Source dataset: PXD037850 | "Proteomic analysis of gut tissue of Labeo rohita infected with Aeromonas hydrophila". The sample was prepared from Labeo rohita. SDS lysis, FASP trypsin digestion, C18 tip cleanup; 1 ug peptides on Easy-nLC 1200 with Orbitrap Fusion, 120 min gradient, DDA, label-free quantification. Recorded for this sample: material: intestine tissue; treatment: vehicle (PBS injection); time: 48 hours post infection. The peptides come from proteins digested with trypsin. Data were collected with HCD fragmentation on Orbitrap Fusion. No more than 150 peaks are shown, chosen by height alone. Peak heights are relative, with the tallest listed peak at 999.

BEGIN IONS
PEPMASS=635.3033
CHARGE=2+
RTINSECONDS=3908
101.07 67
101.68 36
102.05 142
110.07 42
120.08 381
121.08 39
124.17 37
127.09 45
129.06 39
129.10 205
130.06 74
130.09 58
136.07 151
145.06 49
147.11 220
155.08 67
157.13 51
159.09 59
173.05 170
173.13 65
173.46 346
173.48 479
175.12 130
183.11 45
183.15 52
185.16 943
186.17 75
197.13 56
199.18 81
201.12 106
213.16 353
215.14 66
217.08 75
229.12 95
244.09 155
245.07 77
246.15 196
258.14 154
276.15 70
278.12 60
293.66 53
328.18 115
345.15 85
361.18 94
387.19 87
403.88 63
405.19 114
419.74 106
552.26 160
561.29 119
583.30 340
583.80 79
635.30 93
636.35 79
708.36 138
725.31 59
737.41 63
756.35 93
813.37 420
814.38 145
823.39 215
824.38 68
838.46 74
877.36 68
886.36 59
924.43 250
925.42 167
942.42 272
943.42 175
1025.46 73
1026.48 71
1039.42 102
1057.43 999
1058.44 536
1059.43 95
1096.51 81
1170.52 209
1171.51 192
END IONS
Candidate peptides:
  VLDEGGFFEEK (99%)
Mods: none
Intensity explained: 56%
Observed mass: 1268.592 Da
Order not shown by the fragments: G6-F7
Peak assignments:
147.11,y1 +K
276.15,y2 +E
405.19,y3 +E
552.26,y4 +F
756.35,y6 +GF
813.37,y7 +G
942.42,y8 +E
1057.43,y9 +D
1170.52,y10 +L
213.16,b2 +VL
328.18,b3 +D
129.10,y1-H2O
130.09,y1-NH3
258.14,y2-H2O
387.19,y3-H2O
1039.42,y9-H2O
185.16,a2
201.12,LD-CO internal
217.08,DE-CO internal
229.12,LD internal
244.09,EGG internal
245.07,DE internal
102.05,imm(E)
120.08,imm(F)
121.08,imm(F) 13C
186.17,a2 13C
814.38,y7 13C
943.42,y8 13C
1058.44,y9 13C